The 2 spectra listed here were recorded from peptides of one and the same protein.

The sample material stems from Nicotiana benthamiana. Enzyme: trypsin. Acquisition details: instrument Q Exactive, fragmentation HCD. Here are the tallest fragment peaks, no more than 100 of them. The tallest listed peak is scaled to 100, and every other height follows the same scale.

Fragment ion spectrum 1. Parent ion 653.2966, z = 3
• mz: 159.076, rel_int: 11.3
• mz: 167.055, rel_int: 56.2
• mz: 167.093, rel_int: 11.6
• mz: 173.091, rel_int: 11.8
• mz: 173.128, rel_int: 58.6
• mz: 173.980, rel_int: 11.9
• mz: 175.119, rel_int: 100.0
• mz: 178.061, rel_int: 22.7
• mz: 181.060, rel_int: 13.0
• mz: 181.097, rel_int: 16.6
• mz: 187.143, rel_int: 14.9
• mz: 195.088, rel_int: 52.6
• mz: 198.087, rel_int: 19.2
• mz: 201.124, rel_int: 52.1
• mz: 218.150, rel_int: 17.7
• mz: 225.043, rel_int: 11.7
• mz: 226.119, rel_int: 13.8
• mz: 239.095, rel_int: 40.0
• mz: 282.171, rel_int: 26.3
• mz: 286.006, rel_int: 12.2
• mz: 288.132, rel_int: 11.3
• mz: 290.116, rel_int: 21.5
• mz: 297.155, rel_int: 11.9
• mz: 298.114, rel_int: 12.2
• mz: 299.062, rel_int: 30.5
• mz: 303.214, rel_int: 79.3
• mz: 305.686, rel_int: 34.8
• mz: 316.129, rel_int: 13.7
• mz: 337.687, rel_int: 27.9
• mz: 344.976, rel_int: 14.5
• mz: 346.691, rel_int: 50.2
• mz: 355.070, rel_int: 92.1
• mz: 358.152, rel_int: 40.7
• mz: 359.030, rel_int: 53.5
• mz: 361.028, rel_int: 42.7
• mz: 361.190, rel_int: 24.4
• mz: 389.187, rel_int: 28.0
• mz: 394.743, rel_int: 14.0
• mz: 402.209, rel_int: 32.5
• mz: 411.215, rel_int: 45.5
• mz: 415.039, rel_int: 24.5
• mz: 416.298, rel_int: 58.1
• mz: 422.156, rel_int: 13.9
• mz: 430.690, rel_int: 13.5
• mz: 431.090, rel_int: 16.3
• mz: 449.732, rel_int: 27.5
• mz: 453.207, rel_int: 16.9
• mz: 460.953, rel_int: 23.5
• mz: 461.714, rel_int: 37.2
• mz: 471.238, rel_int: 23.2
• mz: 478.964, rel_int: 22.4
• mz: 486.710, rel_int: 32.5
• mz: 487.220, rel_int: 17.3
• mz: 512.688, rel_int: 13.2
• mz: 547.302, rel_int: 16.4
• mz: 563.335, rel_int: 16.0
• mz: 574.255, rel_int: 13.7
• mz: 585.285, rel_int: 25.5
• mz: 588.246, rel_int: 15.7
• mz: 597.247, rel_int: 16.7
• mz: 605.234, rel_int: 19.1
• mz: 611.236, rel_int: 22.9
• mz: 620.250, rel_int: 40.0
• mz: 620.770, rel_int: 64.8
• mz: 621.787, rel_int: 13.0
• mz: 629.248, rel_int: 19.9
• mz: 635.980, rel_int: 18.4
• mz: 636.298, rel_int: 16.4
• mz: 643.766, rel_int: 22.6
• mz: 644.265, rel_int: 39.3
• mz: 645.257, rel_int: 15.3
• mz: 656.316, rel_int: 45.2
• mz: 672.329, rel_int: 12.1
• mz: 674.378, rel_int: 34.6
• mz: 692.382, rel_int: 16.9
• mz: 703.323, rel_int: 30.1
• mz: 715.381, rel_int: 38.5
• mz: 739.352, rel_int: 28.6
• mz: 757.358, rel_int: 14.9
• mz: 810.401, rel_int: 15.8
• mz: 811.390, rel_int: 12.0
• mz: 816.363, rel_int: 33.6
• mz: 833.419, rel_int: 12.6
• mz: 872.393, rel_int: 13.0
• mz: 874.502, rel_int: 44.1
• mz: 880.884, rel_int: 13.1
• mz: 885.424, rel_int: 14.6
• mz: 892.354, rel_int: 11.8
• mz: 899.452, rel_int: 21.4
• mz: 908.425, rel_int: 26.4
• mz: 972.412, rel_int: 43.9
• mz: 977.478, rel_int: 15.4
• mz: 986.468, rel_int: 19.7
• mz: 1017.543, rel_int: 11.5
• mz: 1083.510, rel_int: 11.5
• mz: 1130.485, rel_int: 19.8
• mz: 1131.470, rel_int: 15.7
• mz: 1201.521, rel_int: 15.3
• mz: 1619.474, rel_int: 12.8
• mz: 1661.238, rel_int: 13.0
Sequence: GHYLNATAGTC[+47.9847]EEM[+15.9949]IKR
Confidence: probable
Annotated peaks:
a2: 167.093
y1: 175.119
b2: 195.088
y4^2+: 282.171
y2: 303.214
y5-18^2+: 337.687
y5^2+: 346.691
b3: 358.152
y6-18^2+: 402.209
y6^2+: 411.215
y3: 416.298
b4: 471.238
y7^2+: 486.710
y4: 563.335
b5: 585.285
b6: 656.316
y5: 692.382
b7-18: 739.352
b7: 757.358
b9: 885.424
y7: 972.412
b10: 986.468
y9: 1130.485
y10: 1201.521

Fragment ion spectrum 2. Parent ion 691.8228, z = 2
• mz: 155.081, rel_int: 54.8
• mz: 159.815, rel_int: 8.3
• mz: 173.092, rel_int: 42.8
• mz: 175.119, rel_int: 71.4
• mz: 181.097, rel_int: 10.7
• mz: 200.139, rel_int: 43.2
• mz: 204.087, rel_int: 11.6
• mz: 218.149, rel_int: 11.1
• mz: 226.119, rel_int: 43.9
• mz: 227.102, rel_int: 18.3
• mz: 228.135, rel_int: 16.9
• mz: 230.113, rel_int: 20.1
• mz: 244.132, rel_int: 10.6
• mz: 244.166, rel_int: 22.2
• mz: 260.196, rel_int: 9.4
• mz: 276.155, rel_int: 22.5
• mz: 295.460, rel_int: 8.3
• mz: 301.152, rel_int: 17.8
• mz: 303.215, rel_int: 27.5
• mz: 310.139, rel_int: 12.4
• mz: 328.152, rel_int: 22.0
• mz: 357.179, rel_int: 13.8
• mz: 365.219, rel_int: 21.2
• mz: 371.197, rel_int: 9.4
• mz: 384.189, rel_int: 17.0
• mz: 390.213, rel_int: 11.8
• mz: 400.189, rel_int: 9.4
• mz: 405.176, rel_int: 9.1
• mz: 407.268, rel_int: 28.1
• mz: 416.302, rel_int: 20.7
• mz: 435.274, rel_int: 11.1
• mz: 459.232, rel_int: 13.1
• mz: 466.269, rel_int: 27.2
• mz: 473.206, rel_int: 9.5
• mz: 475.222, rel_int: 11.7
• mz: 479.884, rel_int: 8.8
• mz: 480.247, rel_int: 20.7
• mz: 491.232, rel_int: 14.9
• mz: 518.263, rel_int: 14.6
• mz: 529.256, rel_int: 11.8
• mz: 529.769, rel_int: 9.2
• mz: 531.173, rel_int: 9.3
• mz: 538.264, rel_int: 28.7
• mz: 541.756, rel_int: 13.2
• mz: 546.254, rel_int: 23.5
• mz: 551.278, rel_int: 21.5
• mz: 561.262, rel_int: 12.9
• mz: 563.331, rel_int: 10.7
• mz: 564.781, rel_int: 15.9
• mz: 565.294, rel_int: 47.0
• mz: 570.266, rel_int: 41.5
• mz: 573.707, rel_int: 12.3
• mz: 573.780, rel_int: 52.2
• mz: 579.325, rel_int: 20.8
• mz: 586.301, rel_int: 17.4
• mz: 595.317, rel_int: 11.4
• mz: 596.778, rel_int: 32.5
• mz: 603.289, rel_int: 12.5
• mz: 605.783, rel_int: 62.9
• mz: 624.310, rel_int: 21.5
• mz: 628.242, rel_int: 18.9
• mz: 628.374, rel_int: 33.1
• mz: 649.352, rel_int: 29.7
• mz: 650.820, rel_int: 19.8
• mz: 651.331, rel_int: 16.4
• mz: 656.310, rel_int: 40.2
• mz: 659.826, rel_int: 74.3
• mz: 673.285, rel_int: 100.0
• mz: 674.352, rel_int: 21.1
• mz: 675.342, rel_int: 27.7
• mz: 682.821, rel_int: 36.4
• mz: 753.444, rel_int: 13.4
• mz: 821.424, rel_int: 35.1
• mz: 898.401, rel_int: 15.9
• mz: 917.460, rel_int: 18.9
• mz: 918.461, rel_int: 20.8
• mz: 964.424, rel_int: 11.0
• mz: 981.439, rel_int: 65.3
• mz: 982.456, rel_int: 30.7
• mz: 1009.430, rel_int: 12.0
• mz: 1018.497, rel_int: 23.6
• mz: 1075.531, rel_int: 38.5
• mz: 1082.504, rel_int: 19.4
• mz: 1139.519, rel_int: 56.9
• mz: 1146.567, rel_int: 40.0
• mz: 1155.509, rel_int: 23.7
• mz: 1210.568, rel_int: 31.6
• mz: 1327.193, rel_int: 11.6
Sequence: ATAGTC[+57.0215]EEM[+15.9949]IKR
Confidence: secure
Annotated peaks:
b2-18: 155.081
b2: 173.092
y1: 175.119
b3-18: 226.119
internal-TAG: 230.113
b3: 244.132
b4: 301.152
y2: 303.215
b5-18: 384.189
y3: 416.302
y7-64^2+: 459.232
y7^2+: 491.232
internal-EM[+15.9949]IK: 518.263
y9-64^2+: 538.264
y8^2+: 541.756
y9-18^2+: 561.262
y4: 563.331
y9^2+: 570.266
y10-18^2+: 596.778
y10^2+: 605.783
y11-64^2+: 624.310
y11^2+: 656.310
prec-64^2+: 659.826
y5-17: 675.342
prec-18^2+: 682.821
y6: 821.424
y7-64: 917.460
y7-64 isotope: 918.461
y7-17: 964.424
y7: 981.439
y9-64: 1075.531
y8: 1082.504
y9: 1139.519
y10-64: 1146.567
y10: 1210.568

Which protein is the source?
Ribulose bisphosphate carboxylase large chain (rbcL, Q3C1J4, Nicotiana sylvestris).

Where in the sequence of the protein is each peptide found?
GHYLNATAGTCEEMIKR (237-253), ATAGTCEEMIKR (242-253).

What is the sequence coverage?
Out of 477 residues, 17; that is 4%.